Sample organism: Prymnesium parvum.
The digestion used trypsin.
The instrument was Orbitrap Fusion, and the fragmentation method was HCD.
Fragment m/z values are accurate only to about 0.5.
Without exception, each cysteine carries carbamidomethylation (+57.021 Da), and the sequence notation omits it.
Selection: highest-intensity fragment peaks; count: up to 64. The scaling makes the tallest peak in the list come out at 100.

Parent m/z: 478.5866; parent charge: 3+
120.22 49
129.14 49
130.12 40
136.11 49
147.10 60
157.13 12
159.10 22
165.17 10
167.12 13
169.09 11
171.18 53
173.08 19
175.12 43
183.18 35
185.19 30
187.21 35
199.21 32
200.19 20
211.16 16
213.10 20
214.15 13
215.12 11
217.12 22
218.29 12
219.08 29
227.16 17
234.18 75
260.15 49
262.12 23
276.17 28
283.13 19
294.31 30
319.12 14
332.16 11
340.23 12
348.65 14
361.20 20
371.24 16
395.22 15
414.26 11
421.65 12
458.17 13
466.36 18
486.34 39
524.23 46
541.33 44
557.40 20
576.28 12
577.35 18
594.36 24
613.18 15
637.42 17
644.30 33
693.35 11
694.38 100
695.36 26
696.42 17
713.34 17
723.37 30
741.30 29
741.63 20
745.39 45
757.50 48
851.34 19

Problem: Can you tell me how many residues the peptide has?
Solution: Peptide length = 12 residues.

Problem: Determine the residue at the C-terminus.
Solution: That is lysine (K).

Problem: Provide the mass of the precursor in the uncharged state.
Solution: The value is 1432.738 Da, the product of (m/z − 1.00728) and 3.

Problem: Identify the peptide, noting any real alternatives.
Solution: VWRDPSVQATFK [very high]

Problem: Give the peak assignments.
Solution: {"y1": 147.10, "F immonium": 120.22, "y1-H2O": 129.14, "b11(2+)": 644.30, "y2": 294.31, "b6": 741.30, "y2-H2O": 276.17, "y5": 594.36, "W immonium": 159.10, "b4": 557.40, "y4": 466.36, "b6(2+)": 371.24, "y3": 395.22, "y5-H2O": 576.28, "a3": 414.26, "y6": 693.35}